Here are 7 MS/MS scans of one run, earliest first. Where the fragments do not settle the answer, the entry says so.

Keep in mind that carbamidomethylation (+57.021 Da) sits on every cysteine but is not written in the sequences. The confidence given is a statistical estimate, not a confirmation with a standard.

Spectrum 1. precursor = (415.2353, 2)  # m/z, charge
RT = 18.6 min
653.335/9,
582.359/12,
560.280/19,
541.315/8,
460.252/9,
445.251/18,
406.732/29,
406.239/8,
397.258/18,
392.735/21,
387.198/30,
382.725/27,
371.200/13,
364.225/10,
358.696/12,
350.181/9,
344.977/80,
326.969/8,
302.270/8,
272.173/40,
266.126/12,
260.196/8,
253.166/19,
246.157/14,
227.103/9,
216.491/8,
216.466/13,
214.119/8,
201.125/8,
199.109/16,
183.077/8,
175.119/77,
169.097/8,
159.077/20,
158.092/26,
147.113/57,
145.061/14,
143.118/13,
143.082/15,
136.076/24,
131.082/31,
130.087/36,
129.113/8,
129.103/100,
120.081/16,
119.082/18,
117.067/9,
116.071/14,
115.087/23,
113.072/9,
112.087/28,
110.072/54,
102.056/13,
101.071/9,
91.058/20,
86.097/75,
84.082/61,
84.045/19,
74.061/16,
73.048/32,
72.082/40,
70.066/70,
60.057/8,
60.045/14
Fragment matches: 175.12: y1 +R, 246.16: y2 +A, 445.25: y4 +AQ, 560.28: y5 +D, 358.70: y6(2+) +R, 158.09: y1-17, 350.18: y6-17(2+), 253.17: b2-17, 84.05: immonium Q-17, 86.10: immonium L/I, 101.07: immonium Q, 112.09: immonium R-17, 129.11: immonium R
Ranking:
#1 LRDAQAR	highly likely
#2 IRDGVGGR	less likely
The evidence is split between these peptides.
Modified residues: none; Theoretical neutral mass: 828.4566 Da; Precursor mass error: -0.7 ppm; Observed mass: 828.456 Da

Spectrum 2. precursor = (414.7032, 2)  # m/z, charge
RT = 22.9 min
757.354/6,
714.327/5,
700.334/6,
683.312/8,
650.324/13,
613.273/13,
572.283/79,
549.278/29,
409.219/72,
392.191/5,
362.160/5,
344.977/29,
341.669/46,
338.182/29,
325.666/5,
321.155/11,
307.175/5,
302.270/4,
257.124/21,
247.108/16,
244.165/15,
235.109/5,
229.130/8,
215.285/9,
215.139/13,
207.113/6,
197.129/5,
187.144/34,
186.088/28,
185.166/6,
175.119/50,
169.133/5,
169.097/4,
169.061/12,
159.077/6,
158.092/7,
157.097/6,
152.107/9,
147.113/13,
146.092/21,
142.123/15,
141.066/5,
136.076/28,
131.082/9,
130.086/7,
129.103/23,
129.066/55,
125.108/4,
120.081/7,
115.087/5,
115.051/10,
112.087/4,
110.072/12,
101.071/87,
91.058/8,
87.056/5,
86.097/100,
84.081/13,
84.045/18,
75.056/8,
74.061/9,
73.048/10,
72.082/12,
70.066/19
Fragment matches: 175.12: y1 +R, 338.18: y2 +Y, 409.22: y3 +A, 572.28: y4 +Y, 129.07: b2 +AG, 257.12: b3 +Q, 158.09: y1-17, 321.16: y2-17, 392.19: y3-17, 683.31: y5-17, 101.07: a2, 229.13: a3, 186.09: int. GQ, 207.11: int. YA-28, 235.11: int. YA, 84.05: immonium Q-17, 112.09: immonium R-17, 136.08: immonium Y
Ranking:
#1 AGQYAYR	highly likely
Modified residues: none; Theoretical neutral mass: 827.3926 Da; Precursor mass error: -0.9 ppm; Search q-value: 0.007; Observed mass: 827.392 Da

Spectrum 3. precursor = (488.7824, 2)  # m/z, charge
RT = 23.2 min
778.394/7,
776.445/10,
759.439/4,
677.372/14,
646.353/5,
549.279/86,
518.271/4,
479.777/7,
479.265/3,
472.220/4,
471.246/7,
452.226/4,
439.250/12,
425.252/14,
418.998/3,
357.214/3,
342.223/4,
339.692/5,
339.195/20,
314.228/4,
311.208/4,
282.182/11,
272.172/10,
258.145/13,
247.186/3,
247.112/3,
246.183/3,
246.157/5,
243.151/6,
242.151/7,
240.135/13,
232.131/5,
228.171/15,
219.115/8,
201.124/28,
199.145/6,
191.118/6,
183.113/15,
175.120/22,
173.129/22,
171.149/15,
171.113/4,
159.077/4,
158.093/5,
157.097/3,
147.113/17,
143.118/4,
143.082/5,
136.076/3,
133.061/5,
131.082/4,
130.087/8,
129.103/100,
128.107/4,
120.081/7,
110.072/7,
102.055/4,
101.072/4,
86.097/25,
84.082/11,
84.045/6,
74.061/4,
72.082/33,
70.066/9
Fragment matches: 175.12: y1 +R, 452.23: y4 +GYG, 549.28: y5 +P, 677.37: y6 +K, 339.20: y6(2+), 776.45: y7 +V, 439.25: y8(2+) +T, 201.12: b2 +VT, 158.09: y1-17, 183.11: b2-18, 282.18: b3-18, 173.13: a2, 479.78: precursor-18(2+), 228.17: int. VK, 70.07: immonium P, 72.08: immonium V, 74.06: immonium T, 84.08: immonium K-17, 136.08: immonium Y
Ranking:
#1 VTVKPGYGR	highly likely
Modified residues: none; Theoretical neutral mass: 975.5502 Da; Precursor mass error: +0.1 ppm; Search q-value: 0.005; Observed mass: 975.550 Da

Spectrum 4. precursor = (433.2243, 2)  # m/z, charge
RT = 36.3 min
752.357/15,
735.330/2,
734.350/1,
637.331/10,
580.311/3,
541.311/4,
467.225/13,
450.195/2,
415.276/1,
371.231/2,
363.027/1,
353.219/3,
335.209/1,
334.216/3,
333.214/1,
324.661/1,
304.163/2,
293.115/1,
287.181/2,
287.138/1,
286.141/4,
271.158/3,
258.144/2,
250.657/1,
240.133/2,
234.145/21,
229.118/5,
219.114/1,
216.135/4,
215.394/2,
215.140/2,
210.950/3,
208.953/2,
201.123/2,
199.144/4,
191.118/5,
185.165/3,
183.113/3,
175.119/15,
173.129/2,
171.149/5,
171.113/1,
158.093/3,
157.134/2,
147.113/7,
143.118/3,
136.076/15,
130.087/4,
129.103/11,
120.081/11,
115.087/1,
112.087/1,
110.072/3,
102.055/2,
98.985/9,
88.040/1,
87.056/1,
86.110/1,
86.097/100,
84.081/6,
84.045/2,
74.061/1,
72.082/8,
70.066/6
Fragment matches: 147.11: y1 +K, 580.31: y6, 637.33: y7 +G, 229.12: b2 +EV, 286.14: b3 +G, 129.10: y1-18, 130.09: y1-17, 102.06: a1, 201.12: a2, 258.14: a3, 72.08: immonium V, 84.05: immonium E-18, 84.08: immonium K-17, 136.08: immonium Y
Ranking:
#1 EVGAYAAGK	less likely
#2 ISTGSWSK	less likely
The evidence is split between these peptides.
Observed mass: 864.434 Da

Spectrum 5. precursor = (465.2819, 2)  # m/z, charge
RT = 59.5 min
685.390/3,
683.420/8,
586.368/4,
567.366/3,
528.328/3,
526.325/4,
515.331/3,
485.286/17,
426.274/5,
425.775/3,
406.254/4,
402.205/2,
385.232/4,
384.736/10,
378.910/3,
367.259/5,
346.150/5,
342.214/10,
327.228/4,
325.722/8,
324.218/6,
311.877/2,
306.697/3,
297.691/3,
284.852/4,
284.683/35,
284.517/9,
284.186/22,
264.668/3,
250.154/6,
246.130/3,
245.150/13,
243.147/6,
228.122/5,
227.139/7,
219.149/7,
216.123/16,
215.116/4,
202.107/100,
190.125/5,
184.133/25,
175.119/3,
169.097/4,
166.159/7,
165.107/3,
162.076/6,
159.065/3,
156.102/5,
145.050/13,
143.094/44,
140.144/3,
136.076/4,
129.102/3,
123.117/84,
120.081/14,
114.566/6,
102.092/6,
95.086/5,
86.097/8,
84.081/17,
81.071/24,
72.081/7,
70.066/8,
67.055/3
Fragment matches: 175.12: y1 +R, 515.33: y4 +INI, 586.37: y5 +A, 683.42: y6 +P, 342.21: y6(2+), 219.15: a2, 70.07: immonium P, 72.08: immonium V, 86.10: immonium L/I, 120.08: immonium F
Ranking:
#1 VFPAINIR	more likely than not
Observed mass: 928.549 Da

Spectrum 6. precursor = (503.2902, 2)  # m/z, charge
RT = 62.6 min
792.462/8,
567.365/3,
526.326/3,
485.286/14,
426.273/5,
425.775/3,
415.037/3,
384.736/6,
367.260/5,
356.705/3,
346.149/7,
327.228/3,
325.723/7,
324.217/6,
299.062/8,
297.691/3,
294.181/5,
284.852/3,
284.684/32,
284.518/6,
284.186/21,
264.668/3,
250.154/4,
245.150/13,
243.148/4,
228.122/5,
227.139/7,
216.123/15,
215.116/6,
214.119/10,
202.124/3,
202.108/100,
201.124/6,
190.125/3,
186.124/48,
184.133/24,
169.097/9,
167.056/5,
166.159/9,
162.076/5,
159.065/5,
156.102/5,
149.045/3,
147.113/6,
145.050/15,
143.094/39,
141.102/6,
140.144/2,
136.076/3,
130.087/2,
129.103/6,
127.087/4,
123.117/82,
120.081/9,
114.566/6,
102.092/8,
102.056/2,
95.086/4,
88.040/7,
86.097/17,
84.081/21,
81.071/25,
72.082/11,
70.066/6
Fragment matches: 147.11: y1 +K, 294.18: y2 +F, 792.46: y8, 214.12: b2 +NV, 129.10: y1-18, 130.09: y1-17, 186.12: a2, 243.15: a3, 72.08: immonium V, 84.08: immonium K-17, 86.10: immonium L/I, 120.08: immonium F
Ranking:
#1 NVGGISALFK	less likely
Observed mass: 1004.566 Da

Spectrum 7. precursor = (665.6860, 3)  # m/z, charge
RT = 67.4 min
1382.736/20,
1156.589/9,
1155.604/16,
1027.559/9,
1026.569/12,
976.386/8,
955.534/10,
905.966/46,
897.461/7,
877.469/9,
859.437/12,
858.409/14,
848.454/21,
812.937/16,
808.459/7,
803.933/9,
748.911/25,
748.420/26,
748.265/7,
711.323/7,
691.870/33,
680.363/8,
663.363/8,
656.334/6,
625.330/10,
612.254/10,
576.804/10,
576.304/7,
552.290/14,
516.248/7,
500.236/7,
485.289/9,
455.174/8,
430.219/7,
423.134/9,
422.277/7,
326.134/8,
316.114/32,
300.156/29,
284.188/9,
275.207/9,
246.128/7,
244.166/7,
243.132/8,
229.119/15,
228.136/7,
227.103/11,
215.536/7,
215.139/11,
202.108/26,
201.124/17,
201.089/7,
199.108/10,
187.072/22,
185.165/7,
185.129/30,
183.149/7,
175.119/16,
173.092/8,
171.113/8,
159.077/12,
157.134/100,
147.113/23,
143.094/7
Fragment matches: 147.11: y1 +K, 275.21: y2 +K, 663.36: y11(2+), 1382.74: y12 +G, 691.87: y12(2+), 748.42: y13(2+) +L, 201.09: b2 +AE, 500.24: b5 +IDA, 173.09: a2
Ranking:
#1 AEIDALGGFDKLM[Oxidation]ETLKK	more likely than not
Observed mass: 1994.036 Da

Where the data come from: Digestion protease: trypsin. The fragmentation method was HCD, and the measurements were made on Q Exactive HF-X.